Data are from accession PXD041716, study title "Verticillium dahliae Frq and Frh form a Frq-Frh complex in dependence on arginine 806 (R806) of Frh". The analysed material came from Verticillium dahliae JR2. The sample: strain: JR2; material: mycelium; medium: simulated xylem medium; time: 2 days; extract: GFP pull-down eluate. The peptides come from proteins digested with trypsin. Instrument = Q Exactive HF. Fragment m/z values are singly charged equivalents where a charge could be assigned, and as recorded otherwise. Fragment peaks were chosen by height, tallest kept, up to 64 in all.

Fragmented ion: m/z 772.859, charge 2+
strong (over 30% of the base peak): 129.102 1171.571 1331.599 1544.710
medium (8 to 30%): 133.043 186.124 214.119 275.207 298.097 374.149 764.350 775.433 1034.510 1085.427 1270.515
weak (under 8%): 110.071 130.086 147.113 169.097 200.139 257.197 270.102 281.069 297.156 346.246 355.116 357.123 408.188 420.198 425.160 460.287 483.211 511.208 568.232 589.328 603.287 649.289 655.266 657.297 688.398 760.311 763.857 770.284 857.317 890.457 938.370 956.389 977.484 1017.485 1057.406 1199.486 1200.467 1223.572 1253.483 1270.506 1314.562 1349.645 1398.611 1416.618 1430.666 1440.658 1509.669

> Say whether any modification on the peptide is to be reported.
Yes. Modification list: carbamidomethylation on C3.

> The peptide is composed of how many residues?
It contains 14 residues.

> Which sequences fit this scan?
- NVC[Carbamidomethyl]HGSDSVENAKK	99%

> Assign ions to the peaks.
110.07 = Imm-H, 129.10 = y(1)-18, 130.09 = y(1)-17, 133.04 = Imm-C(cam), 147.11 = y(1), 186.12 = a(2), 200.14 = int. AK, 214.12 = b(2), 257.20 = y(2)-18, 270.10 = int. C[Carbamidomethyl]H-28, 275.21 = y(2), 298.10 = int. C[Carbamidomethyl]H, 346.25 = y(3), 355.12 = int. C[Carbamidomethyl]HG, 357.12 = b(3)-17, 374.15 = b(3), 460.29 = y(4), 483.21 = a(4), 511.21 = b(4), 568.23 = b(5), 589.33 = y(5), 655.27 = b(6), 657.30 = y(12)-18(2+), 688.40 = y(6), 763.86 = prec-18(2+), 764.35 = prec-17(2+), 770.28 = b(7), 775.43 = y(7), 857.32 = b(8), 890.46 = y(8), 938.37 = b(9)-18, 956.39 = b(9), 977.48 = y(9), 1017.49 = y(10)-17, 1034.51 = y(10), 1085.43 = b(10), 1171.57 = y(11), 1199.49 = b(11), 1253.48 = b(12)-17, 1270.52 = b(12), 1314.56 = y(12)-17, 1331.60 = y(12), 1398.61 = b(13), 1430.67 = y(13), 1544.71 = prec